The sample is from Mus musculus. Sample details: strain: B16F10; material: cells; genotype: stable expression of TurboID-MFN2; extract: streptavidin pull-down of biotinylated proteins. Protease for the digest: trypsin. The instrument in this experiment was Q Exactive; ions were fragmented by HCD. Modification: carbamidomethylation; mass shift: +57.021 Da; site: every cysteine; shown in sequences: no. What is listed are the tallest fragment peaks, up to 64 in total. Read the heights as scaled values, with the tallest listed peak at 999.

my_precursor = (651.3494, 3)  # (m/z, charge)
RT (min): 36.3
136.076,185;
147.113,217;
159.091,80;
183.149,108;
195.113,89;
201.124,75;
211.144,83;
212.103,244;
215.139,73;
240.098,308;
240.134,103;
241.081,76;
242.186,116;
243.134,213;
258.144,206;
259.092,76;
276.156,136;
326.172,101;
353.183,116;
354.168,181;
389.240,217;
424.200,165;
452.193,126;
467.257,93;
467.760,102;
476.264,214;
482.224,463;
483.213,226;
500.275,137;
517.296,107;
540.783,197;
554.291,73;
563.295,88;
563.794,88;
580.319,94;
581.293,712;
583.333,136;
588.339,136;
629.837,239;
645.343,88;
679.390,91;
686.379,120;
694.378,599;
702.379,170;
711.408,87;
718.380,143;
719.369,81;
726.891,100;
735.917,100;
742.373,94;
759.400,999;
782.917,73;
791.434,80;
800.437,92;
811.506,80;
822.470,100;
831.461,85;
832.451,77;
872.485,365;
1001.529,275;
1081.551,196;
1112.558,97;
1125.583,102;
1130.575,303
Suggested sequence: QEIE(-18.01)VLKEEIGNAQLEK - 0.85
PTMs: dehydration on E4
Molecular formula: C85H142N22O30
Theoretical neutral mass: 1951.0262 Da
Backbone bonds with an ion: 14 of 16
Marked peaks:
- 147.113: y1
- 215.139: int EI-CO
- 240.098: b2-H2O
- 241.081: b2-NH3
- 242.186: int LK
- 243.134: int EI
- 258.144: y2-H2O
- 259.092: int EE
- 276.156: y2
- 353.183: b3-H2O
- 354.168: b3-NH3
- 389.240: y3
- 467.257: b8-H2O^2
- 467.760: b8-H2O^2+i
- 476.264: b8^2
- 482.224: b4
- 500.275: y4-NH3
- 517.296: y4
- 540.783: b9^2
- 581.293: b5
- 588.339: y5
- 629.837: y11^2
- 645.343: p-H2O^3
- 686.379: y12^2
- 694.378: b6
- 702.379: y6
- 718.380: b13^2
- 735.917: y13^2
- 742.373: y7-NH3
- 759.400: y7
- 782.917: y14-NH3^2
- 791.434: y14^2
- 822.470: b7
- 872.485: y8
- 1001.529: y9
- 1112.558: y10-H2O
- 1130.575: y10